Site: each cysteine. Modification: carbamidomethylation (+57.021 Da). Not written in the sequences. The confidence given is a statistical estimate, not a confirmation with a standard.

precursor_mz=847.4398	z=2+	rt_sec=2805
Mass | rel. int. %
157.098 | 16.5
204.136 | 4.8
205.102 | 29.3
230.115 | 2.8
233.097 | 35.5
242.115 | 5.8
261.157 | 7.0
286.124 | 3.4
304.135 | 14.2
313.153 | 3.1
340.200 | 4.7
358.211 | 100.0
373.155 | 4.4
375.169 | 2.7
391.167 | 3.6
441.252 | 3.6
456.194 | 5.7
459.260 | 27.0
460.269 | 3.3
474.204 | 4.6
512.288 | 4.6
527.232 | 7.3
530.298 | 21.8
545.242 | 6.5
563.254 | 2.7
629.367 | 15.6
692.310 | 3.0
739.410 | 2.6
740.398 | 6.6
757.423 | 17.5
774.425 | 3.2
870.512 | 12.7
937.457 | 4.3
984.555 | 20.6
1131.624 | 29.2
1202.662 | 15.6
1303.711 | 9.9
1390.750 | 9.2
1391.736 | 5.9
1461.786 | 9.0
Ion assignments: 204.136 is y2, 205.102 is a2, 233.097 is b2, 261.157 is y3, 286.124 is b3-H2O, 304.135 is b3, 313.153 is TPGG internal, 340.200 is y4-H2O, 358.211 is y4, 373.155 is b4-H2O, 391.167 is b4, 441.252 is y5-H2O, 459.260 is y5, 474.204 is b5-H2O, 512.288 is y6-H2O, 530.298 is y6, 545.242 is b6-H2O, 563.254 is b6, 629.367 is y7, 692.310 is b7-H2O, 739.410 is y8-H2O, 740.398 is y8-NH3, 757.423 is y8, 870.512 is y9, 937.457 is b9, 984.555 is y10, 1131.624 is y11, 1202.662 is y12, 1303.711 is y13, 1390.750 is y14, 1461.786 is y15
Best hit: TMASTAFNLQVATPGGK (high)
Molecular formula: C73H120N20O24S; Theoretical neutral mass: 1692.8505 Da; Precursor mass error: +8.6 ppm; Protein: Glutamine amidotransferase-like class 1 domain-containing protein 1 (GATD1, Q8NB37); Protein's organism: Homo sapiens; Residues whose order the peaks leave open: T1-M2, G16-K17

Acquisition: Taxon: Homo sapiens. Fragmented using HCD.